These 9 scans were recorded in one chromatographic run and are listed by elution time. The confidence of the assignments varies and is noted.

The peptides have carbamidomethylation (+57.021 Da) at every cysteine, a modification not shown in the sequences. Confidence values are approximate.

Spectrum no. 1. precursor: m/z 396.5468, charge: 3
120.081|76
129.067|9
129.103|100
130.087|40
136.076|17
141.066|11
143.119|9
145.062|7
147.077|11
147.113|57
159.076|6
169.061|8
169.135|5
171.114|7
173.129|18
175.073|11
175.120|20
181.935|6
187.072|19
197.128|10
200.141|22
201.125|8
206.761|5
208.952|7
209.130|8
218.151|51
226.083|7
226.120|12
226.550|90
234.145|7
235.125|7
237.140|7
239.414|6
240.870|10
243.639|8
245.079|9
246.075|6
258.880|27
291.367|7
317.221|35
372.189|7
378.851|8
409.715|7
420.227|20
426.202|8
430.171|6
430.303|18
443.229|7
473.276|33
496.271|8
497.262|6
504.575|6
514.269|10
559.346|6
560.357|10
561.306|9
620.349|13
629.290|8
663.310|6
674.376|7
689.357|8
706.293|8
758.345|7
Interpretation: AKENADELVAK
ID confidence: 99%
Chemical formula: C50H86N14O19
Peak identities: [(129.103, "y1-H2O+"), (130.087, "y1-NH3+"), (147.113, "y1+"), (200.141, "b2+"), (201.125, "y2-NH3+"), (218.151, "y2+"), (317.221, "y3+"), (372.189, "int KEN"), (426.202, "b4-NH3+"), (430.303, "y4+"), (443.229, "b4+"), (514.269, "b5+"), (559.346, "y5+"), (629.290, "b6+"), (674.376, "y6+"), (758.345, "b7+")]

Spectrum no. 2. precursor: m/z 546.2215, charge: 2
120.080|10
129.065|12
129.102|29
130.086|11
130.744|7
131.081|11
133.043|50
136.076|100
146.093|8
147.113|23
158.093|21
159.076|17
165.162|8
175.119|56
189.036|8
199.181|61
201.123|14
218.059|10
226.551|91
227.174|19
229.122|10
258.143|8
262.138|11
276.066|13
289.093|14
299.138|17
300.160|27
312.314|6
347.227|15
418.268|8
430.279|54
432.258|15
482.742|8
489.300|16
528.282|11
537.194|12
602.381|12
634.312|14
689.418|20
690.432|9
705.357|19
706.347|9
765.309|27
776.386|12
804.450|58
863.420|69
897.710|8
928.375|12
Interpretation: YYDICDDK
ID confidence: 98%
Chemical formula: C47H66N10O18S
Peak identities: [(129.102, "y1-H2O+"), (130.086, "y1-NH3+"), (133.043, "imm(C(cam))"), (136.076, "imm(Y)"), (147.113, "y1+"), (262.138, "y2+"), (299.138, "a2+"), (537.194, "y4+"), (765.309, "y6+"), (928.375, "y7+")]
Likely interfering peptide: LLSAASDGSIR, charge 2, m/z 545.30; its peaks: y1+ 175.119, b2+ 227.174, y4+ 432.258, y6+ 634.312, y8+ 776.386, y9+ 863.420

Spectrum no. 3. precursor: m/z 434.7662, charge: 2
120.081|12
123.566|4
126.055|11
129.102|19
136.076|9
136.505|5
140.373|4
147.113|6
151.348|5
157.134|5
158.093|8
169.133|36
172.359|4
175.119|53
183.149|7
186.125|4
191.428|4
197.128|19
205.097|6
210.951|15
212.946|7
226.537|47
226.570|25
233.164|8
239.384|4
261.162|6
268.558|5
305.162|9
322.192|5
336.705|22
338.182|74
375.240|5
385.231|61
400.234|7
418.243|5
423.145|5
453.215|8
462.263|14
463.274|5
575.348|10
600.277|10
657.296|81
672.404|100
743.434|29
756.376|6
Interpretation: VPPISSLR
ID confidence: 99%
Chemical formula: C39H69N11O11
Peak identities: [(158.093, "y1-NH3+"), (169.133, "a2+"), (175.119, "y1+"), (197.128, "b2+"), (336.705, "y6++"), (385.231, "y7++"), (462.263, "y4+"), (575.348, "y5+"), (672.404, "y6+")]

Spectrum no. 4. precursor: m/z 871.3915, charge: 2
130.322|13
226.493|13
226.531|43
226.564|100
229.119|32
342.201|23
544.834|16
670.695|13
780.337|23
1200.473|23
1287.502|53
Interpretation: EVLISCEMPSYEER
ID confidence: 90%
Chemical formula: C73H116N18O27S2
Peak identities: [(229.119, "b2+"), (342.201, "b3+"), (1200.473, "y9+"), (1287.502, "y10+")]

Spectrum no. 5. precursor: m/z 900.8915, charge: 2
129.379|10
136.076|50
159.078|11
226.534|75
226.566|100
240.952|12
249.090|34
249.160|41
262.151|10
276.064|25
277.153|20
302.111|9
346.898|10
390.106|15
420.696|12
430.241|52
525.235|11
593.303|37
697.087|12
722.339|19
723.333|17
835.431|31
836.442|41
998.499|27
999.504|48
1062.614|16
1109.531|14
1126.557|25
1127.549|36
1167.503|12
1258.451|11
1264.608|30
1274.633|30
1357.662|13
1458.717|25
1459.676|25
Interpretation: DCNFPSEDFSENVLK
ID confidence: 90%
Chemical formula: C77H113N19O29S
Peak identities: [(276.064, "b2+"), (390.106, "b3+"), (836.442, "y7+"), (1264.608, "y11+")]
Likely interfering peptide: YITM(ox)FQYLEYPASR, charge 2, m/z 899.43; its peaks: y2+ 262.151, b2+ 277.153, y4+ 430.241, b4+ 525.235, y5+ 593.303, y7+ 835.431, y8+ 998.499, y9+ 1126.557

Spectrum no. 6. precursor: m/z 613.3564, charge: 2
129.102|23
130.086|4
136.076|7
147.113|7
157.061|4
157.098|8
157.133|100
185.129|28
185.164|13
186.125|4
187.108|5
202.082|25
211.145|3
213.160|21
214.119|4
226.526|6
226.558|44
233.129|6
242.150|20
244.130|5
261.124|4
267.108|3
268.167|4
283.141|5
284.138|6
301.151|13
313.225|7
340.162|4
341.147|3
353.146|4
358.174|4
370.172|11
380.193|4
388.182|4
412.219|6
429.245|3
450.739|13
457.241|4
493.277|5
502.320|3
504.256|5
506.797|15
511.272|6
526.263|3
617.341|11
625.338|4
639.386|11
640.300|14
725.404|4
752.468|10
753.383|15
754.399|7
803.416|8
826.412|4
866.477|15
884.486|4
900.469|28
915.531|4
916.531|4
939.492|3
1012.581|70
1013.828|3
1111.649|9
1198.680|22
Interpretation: VLLPWLNSQR
ID confidence: 90%
Chemical formula: C57H92N16O14
Peak identities: [(185.164, "a2+"), (213.160, "b2+"), (450.739, "y7++"), (504.256, "y4+"), (617.341, "y5+"), (803.416, "y6+"), (900.469, "y7+")]

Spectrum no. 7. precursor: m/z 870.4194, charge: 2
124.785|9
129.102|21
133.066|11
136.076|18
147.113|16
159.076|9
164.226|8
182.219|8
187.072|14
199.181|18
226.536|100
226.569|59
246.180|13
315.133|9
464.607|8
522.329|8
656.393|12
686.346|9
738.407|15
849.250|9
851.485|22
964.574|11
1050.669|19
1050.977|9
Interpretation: GEQCDWLLSEYLVK
ID confidence: 99%
Chemical formula: C78H118N18O25S
Peak identities: [(129.102, "y1-H2O+"), (136.076, "imm(Y)"), (147.113, "y1+"), (159.076, "a2+"), (187.072, "b2+"), (246.180, "y2+"), (315.133, "b3+"), (522.329, "y4+"), (738.407, "y6+"), (851.485, "y7+"), (964.574, "y8+")]

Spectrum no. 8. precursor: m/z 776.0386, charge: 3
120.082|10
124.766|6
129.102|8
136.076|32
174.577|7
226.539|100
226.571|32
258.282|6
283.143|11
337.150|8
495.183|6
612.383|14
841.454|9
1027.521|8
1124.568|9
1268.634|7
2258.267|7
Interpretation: YFQGKDFMNAPWLFAEAYK
ID confidence: 60%
Peak identities: [(120.082, "imm(F)"), (129.102, "y1-H2O+"), (136.076, "imm(Y)"), (283.143, "a2+"), (841.454, "y7+"), (1027.521, "y8+"), (1124.568, "y9+")]

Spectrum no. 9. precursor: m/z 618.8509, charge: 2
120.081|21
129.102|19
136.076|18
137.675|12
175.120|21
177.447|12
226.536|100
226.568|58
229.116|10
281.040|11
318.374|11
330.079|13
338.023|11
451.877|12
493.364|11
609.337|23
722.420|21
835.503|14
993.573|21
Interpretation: GSVSALLSSIFR
ID confidence: 90%
Chemical formula: C55H93N15O17
Peak identities: [(120.081, "imm(F)"), (175.120, "y1+"), (609.337, "y5+"), (722.420, "y6+"), (835.503, "y7+"), (993.573, "y9+")]

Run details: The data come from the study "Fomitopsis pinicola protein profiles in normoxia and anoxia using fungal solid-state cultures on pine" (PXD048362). Origin (species): Fomitopsis pinicola. For digestion, trypsin was used. Acquisition was done on Orbitrap Exploris 480.